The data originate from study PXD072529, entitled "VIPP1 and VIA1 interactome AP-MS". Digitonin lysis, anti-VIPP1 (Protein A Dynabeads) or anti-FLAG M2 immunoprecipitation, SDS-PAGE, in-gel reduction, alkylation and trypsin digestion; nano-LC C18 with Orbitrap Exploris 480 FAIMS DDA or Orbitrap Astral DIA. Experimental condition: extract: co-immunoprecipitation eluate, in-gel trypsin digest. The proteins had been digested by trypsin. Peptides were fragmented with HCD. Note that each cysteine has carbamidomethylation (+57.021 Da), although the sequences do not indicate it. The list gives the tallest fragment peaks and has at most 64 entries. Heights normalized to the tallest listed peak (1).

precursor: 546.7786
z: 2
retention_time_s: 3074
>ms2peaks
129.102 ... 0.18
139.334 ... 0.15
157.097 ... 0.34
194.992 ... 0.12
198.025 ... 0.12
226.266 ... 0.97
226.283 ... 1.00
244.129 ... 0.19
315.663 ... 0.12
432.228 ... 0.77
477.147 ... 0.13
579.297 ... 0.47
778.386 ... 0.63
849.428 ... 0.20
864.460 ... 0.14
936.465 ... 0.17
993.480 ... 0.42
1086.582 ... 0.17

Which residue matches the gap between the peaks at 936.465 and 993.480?
Gap of 57.015 observed, consistent with residue mass 57.021 for glycine (G).

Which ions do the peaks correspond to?
y4 (432.228), y5 (579.297), y7 (778.386), y8 (849.428), y9 (936.465), y10 (993.480), b2 (157.097), b3 (244.129), a2 (129.102)

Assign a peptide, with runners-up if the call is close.
  VGSAAQFPGMK, confident, 99%

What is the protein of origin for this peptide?
ATP synthase subunit alpha (atpA, Q96550, Chlamydomonas reinhardtii), residues 437 to 447.

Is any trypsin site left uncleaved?
It has none.

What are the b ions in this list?
b2 and b3.